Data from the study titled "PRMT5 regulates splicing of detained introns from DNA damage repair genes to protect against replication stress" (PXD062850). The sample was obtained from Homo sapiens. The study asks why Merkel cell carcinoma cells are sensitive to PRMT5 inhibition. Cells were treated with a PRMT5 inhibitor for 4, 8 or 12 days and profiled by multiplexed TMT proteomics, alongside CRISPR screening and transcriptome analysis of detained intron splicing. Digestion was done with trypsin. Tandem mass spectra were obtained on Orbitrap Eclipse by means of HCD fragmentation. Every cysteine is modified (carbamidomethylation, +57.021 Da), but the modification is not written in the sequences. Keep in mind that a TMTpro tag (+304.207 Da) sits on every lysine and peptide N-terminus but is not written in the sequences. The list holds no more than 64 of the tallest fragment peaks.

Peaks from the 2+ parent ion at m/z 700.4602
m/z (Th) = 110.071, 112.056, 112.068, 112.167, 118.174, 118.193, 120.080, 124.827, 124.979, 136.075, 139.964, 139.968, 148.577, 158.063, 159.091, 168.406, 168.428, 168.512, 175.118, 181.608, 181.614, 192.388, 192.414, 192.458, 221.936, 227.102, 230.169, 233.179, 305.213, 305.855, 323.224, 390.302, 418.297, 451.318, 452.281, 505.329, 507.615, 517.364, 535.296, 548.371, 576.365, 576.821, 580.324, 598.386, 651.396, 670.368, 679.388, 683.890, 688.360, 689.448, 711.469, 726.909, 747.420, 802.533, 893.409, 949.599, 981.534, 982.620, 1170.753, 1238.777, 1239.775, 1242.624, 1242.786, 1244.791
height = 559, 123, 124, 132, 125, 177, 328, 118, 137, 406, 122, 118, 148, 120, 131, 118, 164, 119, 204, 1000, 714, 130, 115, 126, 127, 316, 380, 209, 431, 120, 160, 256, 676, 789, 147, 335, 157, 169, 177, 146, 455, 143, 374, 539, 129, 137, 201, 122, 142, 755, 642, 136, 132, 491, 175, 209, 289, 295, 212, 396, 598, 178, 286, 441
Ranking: {"LSALLFK": "80%", "LSAILFK": "20%"}
Observed mass: 1398.906 Da
Annotated peaks, taking the likeliest candidate:
immonium F	120.08
tag ion	305.21
a1	390.30
b1	418.30
y1	451.32
b2	505.33
a3	548.37
b3	576.37
y2	598.39
b4	689.45
y3	711.47
b5	802.53
b6	949.60
y6	982.62
Probably co-isolated: TSSVPEYVYNLHLVENDFVGGR, 4+, precursor 700.61. Ions: y1 175.12, y5 535.30, b3 580.32, b4 679.39, y8 893.41, y11 1242.62